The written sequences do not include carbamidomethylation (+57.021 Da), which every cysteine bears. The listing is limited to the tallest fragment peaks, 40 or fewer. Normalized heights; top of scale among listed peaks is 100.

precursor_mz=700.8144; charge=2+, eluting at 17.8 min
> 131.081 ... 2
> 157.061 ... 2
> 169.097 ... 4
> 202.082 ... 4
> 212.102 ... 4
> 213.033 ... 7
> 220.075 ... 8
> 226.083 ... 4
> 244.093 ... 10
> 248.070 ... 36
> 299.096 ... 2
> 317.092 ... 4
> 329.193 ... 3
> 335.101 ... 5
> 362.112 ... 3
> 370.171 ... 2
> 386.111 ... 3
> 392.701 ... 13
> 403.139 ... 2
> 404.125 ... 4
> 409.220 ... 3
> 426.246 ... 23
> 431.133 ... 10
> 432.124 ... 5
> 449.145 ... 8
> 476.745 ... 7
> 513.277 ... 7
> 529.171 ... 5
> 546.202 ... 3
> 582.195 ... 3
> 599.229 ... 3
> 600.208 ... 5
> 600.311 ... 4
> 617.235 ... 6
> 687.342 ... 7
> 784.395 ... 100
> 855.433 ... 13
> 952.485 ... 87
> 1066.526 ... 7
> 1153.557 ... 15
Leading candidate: SCSNPAPSSSPPGR (prob. 99%)
Calculated monoisotopic mass: 1399.6150 Da
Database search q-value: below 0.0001
Measured neutral mass: 1399.614 Da
Stretches of unproven order: S1-C2, P12-R14
Labelled peaks: 784.395 y8, 952.485 y10, 248.070 b2, 426.246 y4, 1153.557 y12, 392.701 y8²⁺, 855.433 y9, 431.133 b4-H2O, 220.075 a2, 449.145 b4, 513.277 y5, 476.745 y10²⁺, 1066.526 y11, 687.342 y7, 617.235 b6, 335.101 b3, 529.171 b5-NH3, 600.208 b6-NH3, 202.082 int. SN, 317.092 b3-H2O, 600.311 y6, 169.097 int. PA, 212.102 int. NP, 329.193 y3, 546.202 b5, 409.220 y4-NH3, 599.229 b6-H2O, 362.112 int. CSN, 370.171 int. SNPA

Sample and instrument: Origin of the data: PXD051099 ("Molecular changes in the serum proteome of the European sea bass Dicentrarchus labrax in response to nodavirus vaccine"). In terms of species, the sample is from Dicentrarchus labrax. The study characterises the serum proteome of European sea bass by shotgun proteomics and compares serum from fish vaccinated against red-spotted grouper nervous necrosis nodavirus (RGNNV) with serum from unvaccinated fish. Experimental condition: material: blood serum. Cleavage enzyme: trypsin. These spectra were measured on Orbitrap Exploris 480.